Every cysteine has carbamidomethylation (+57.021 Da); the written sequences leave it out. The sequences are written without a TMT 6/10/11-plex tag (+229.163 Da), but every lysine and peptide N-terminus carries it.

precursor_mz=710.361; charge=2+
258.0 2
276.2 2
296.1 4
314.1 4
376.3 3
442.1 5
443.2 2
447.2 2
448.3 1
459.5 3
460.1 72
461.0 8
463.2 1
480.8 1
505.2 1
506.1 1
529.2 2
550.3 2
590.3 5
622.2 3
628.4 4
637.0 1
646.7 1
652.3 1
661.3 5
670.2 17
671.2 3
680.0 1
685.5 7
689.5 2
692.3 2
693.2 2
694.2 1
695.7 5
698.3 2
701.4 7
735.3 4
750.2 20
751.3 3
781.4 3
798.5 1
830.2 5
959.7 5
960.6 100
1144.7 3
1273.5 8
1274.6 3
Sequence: VNFCPLPSEQ
Match probability: 99%
Mods: only the fixed ones
Formula: C60[13C]4H99N14[15N]O19S
Theoretical neutral mass: 1418.7067 Da
Protein: Thyroid receptor-interacting protein 6 (TRIP6, Q15654)
Position in protein: 44-53
Protein's organism: Homo sapiens
Residues whose order the peaks leave open: V1-F3, P5-L6, P7-S8
Explained peaks:
460.1: y4
670.2: y6
590.3: b3
750.2: b4
960.6: b6
1144.7: b8
1273.5: b9
258.0: y2-H2O
442.1: y4-H2O
701.4: prec-H2O^2
461.0: y4 M+1
671.2: y6 M+1
751.3: b4 M+1
1274.6: b9 M+1

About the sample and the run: The sample under study is from Homo sapiens. Experimental condition: material: cells (streptavidin-enriched proximity-labeled proteins); genotype: doxycycline-inducible AT1R-APEX overexpression; extract: biotin-streptavidin enrichment; method: TMT multiplexed labeling, Orbitrap. The protein sample was treated with trypsin for digestion. The technique used to fragment the peptides was CID. MS2 resolution: low (0.5 m/z tolerance).